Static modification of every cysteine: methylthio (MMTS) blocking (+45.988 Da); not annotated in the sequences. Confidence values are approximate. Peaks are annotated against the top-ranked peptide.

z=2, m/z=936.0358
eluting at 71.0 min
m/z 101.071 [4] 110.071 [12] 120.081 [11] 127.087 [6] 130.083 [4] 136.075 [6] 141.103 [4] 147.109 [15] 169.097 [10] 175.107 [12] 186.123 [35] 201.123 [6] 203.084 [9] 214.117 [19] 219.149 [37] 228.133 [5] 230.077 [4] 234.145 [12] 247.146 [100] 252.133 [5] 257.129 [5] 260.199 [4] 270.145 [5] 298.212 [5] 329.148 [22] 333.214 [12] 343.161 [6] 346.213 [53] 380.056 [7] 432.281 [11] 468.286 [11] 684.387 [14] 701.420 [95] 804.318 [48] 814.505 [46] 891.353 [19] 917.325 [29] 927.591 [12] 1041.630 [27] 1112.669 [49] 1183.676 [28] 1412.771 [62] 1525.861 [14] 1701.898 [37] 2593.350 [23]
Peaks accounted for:
m/z 234.145: y2 +SK
m/z 333.214: y3 +V
m/z 432.281: y4 +V
m/z 701.420: y7 +PTA
m/z 814.505: y8 +L
m/z 927.591: y9 +I
m/z 1041.630: y10 +N
m/z 1112.669: y11 +A
m/z 1412.771: y14 +NDA
m/z 1525.861: y15 +I
m/z 247.146: b2 +VF
m/z 346.213: b3 +V
m/z 684.387: y7-NH3
m/z 219.149: a2
m/z 228.133: internal IN
m/z 230.077: internal ND
m/z 252.133: internal PTA-H2O
m/z 270.145: internal PTA
m/z 343.161: internal IND
m/z 120.081: F immonium
Interpretation: VFVINDAANILPTAVVSK (confidence 99%)
Theoretical neutral mass: 1870.0564 Da | Cleavages seen: 11 of 17

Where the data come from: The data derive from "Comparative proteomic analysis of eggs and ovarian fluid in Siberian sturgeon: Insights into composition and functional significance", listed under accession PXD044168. Origin (species): Acipenser baerii. Comparative proteomic study of eggs and ovarian fluid collected from the same five hormonally stimulated Siberian sturgeon females in the spawning season. The aim was to characterise the protein composition of both materials and identify differentially abundant proteins and their functions. Digested with trypsin. The mass spectrometer used for acquisition was Orbitrap Exploris 480.